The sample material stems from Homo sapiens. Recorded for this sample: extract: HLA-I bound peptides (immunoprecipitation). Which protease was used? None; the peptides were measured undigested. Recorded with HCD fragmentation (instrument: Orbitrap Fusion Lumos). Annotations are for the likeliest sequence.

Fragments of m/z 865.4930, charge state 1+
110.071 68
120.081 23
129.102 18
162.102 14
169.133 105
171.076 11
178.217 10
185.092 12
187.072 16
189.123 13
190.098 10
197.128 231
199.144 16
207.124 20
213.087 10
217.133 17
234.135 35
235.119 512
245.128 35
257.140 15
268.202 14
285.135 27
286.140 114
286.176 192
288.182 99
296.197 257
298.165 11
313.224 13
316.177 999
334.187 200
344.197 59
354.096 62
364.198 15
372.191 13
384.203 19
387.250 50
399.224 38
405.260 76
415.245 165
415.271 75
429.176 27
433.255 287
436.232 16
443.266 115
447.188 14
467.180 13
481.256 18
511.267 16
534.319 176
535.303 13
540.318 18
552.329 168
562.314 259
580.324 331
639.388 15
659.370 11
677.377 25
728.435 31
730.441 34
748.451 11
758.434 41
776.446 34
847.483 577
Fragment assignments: [(189.123, "y(2)"), (286.176, "y(3)"), (728.435, "y(7)"), (235.119, "b(2)"), (334.187, "b(3)"), (433.255, "b(4)"), (580.324, "b(5)"), (677.377, "b(6)"), (776.446, "b(7)"), (415.245, "b(4)-18"), (562.314, "b(5)-18"), (659.370, "b(6)-18"), (758.434, "b(7)-18"), (207.124, "a(2)"), (405.260, "a(4)"), (552.329, "a(5)"), (748.451, "a(7)"), (847.483, "p-18"), (169.133, "internal-PV-28"), (197.128, "internal-PV"), (199.144, "internal-VV"), (217.133, "internal-FP-28"), (245.128, "internal-FP"), (296.197, "internal-PVV"), (344.197, "internal-VFP"), (443.266, "internal-PVVF"), (540.318, "internal-PVVFP"), (639.388, "internal-PVVFPV"), (110.071, "imm(H)"), (120.081, "imm(F)")]
Putative peptide: HPVVFPVA [very strong]
Calculated mass: 864.4858 Da | Matched intensity: 66% | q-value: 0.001 | Protein: Stabilin-1 (STAB1, Q9NY15) | Residues: 2266-2273 | Observed mass: 864.486 Da